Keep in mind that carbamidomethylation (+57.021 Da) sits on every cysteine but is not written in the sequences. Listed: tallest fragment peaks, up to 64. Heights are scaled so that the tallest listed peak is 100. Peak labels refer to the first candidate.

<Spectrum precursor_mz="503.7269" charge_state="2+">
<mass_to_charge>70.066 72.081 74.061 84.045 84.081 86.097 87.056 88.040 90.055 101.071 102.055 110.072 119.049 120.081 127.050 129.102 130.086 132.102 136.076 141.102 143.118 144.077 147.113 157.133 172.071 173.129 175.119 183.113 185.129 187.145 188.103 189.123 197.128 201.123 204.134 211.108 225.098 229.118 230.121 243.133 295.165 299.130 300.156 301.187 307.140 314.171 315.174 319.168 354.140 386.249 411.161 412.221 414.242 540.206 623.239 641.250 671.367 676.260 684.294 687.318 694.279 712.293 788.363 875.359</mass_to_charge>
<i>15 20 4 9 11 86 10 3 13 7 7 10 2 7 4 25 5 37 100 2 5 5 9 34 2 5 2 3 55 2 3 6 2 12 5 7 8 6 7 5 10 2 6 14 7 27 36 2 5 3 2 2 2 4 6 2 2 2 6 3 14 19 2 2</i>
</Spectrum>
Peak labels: 74.061 (Imm-T), 84.045 (Imm-E-H2O), 86.097 (Imm-L/I), 102.055 (Imm-E), 110.072 (Imm-H), 132.102 (y1), 136.076 (Imm-Y), 225.098 (b2), 295.165 (y2), 354.140 (b3), 411.161 (b4), 540.206 (b5), 623.239 (b6-H2O), 641.250 (b6), 684.294 (a7), 694.279 (b7-H2O), 712.293 (b7), 875.359 (b8)
Candidate sequences:
  SHEGETAYI - 99%
Chemical formula: C43H63N11O17
Monoisotopic mass: 1005.4403 Da
Error: -1.1 ppm
Matched intensity: 45%
Bonds covered: 7 of 8
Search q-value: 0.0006
Organism: Mus musculus
Neutral mass: 1005.439 Da
Termini: one end was not made by the enzyme
Residues the ladder does not order: S1-H2

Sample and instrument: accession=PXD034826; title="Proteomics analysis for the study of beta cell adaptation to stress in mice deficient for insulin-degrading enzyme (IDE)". The sample was taken from Mus musculus. Sample details: strain: NOD; material: pancreatic islets. The protease used was trypsin. Data were collected on timsTOF. Fragment m/z values are singly charged equivalents where a charge could be assigned, and as recorded otherwise.